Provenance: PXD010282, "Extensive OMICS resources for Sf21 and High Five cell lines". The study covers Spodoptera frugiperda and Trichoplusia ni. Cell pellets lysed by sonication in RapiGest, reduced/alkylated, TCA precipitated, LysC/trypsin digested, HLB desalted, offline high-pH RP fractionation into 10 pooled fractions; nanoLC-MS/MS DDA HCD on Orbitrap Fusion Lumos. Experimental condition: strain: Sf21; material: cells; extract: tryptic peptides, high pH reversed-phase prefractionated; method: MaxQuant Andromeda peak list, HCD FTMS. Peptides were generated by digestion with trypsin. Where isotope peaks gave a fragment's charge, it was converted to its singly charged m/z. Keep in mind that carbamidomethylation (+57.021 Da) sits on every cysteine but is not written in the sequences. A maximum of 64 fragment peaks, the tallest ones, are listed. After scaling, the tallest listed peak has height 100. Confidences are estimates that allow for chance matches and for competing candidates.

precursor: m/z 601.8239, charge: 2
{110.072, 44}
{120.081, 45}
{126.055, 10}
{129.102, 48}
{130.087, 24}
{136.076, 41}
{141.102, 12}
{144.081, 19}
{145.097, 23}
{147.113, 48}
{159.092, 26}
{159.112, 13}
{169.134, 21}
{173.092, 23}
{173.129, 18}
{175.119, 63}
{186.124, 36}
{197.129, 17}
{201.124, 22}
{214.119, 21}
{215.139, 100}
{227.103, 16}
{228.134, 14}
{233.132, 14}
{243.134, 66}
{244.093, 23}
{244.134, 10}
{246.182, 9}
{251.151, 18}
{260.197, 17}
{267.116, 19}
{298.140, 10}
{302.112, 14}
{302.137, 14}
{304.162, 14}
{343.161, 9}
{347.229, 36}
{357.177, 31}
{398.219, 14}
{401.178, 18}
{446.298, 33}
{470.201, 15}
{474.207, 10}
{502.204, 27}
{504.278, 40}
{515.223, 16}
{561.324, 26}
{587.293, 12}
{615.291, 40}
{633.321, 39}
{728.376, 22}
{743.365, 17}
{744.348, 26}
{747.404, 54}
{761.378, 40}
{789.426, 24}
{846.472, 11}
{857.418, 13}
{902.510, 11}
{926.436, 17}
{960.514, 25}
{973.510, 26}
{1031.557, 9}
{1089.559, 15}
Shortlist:
1. IENVWDVSIK (confident)
Mods: none; Calculated monoisotopic mass: 1201.6343 Da; Intensity explained: 37%; Bond coverage: 9 of 9; Precursor neutral mass: 1201.633 Da; Residues whose order the peaks leave open: none
Matched peaks: y1 (147.113), y2 (260.197), y3 (347.229), y4 (446.298), y5 (561.324), y6 (747.404), y7 (846.472), y8 (960.514), y9 (1089.559), b2 (243.134), b3 (357.177), y1-H2O (129.102), y1-NH3 (130.087), a2 (215.139), internal-DVS (302.137), internal-ENV (343.161), internal-NVWD (515.223), imm(W) (159.092)